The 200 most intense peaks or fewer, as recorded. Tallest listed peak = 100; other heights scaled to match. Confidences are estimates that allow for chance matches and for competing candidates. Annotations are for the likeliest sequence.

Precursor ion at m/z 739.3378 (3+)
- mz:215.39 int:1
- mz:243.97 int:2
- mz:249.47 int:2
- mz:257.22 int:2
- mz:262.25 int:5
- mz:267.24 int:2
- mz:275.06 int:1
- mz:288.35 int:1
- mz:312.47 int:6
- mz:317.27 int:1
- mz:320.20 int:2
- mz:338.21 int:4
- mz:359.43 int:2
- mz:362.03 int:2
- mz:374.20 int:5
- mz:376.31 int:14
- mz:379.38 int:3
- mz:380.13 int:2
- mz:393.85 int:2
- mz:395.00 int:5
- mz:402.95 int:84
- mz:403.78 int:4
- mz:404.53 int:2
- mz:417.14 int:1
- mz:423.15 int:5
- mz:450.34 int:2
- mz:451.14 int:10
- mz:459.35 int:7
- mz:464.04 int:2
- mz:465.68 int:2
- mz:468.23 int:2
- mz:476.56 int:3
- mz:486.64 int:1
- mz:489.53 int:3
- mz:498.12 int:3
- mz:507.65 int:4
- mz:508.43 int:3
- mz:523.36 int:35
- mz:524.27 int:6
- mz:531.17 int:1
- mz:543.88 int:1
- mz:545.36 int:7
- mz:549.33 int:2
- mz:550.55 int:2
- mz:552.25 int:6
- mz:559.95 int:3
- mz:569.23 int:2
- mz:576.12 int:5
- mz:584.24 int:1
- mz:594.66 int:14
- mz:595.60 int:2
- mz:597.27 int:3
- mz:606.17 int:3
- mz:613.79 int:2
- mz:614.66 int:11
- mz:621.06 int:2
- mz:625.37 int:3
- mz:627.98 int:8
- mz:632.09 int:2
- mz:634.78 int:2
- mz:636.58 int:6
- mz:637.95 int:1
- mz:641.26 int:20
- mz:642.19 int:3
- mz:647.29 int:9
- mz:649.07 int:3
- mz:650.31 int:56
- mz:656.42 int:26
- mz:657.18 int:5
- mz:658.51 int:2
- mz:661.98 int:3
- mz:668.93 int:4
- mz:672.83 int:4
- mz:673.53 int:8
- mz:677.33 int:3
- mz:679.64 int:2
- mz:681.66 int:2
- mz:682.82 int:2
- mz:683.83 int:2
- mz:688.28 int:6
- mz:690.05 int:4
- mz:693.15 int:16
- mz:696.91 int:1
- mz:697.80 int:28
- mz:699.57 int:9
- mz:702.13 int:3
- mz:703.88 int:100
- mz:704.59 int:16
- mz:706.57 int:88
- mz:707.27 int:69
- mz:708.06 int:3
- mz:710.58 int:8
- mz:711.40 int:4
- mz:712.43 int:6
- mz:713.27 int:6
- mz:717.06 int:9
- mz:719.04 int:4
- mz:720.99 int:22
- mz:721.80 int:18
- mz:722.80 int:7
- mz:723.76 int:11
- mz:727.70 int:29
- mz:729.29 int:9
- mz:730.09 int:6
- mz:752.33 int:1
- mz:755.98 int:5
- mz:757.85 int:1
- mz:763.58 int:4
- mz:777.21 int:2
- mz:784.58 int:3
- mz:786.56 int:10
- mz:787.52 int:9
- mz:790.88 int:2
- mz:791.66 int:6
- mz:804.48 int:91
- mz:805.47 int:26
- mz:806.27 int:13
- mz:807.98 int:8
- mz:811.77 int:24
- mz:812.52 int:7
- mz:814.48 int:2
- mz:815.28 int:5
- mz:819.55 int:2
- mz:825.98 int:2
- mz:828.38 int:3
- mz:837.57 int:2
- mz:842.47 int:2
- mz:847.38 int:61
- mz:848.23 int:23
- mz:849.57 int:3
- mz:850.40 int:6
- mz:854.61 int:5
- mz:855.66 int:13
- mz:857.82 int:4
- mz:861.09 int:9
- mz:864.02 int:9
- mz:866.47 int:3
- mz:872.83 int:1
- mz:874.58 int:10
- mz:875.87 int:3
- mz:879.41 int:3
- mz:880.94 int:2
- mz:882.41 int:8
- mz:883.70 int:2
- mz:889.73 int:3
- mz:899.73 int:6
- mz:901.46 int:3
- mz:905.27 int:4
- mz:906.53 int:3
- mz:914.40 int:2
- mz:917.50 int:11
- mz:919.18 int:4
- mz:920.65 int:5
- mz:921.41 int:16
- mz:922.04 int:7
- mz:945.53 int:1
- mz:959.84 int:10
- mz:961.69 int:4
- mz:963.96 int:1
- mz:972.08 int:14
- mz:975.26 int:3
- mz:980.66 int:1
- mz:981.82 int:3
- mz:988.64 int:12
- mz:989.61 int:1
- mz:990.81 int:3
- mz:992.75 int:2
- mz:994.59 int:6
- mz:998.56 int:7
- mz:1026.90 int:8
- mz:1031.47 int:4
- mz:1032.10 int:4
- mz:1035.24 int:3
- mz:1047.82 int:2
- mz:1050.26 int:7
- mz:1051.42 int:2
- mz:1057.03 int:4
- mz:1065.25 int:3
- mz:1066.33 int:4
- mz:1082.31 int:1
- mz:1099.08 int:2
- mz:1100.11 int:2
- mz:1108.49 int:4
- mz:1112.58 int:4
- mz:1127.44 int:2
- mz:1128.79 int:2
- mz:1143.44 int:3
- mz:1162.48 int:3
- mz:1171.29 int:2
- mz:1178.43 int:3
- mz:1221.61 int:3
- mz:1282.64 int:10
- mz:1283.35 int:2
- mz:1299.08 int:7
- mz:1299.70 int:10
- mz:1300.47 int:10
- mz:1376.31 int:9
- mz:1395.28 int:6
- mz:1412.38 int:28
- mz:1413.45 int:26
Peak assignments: 376.31: y3, 523.36: y4, 804.48: y7, 402.95: y7++, 917.50: y8, 988.64: y9, 627.98: y11++, 656.42: y12++, 905.27: b8, 614.66: b11++, 650.31: b12++, 1412.38: b13, 811.77: b15++, 847.38: b16++, 786.56: y7-H2O, 641.26: b6-H2O or b12-H2O++, 707.27: y6 or b13++, 524.27: y4 13C, 805.47: y7 13C, 989.61: y9 13C, 1413.45: b13 13C
Putative peptide: GDTFSC(triox)M(ox)VGHEALPLAFTQK
Confidence: fair, 70%
Runners-up: none

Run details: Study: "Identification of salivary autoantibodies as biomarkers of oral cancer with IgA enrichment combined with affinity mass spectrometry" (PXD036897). Organism: Homo sapiens. Enzyme: trypsin. Setup: LTQ Orbitrap XL, CID. Low-resolution MS/MS; allow 0.5 m/z on fragment masses.